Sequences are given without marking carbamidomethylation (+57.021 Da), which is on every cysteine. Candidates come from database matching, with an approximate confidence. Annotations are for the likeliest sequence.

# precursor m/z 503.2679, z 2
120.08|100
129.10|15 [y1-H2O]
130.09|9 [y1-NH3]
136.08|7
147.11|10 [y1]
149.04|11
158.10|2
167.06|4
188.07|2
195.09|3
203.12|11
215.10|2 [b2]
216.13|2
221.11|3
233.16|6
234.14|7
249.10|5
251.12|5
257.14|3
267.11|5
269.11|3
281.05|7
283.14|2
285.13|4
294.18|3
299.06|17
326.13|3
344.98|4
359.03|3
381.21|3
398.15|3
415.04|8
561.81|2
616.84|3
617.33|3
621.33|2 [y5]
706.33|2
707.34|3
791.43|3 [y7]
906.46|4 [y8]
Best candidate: VDGLTMEIK (likely, 80%)

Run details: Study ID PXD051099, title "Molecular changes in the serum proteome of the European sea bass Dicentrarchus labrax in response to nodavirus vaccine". The sample is from Dicentrarchus labrax. Sample conditions: material: blood serum. enzyme=trypsin. For these measurements the instrument was Orbitrap Exploris 480.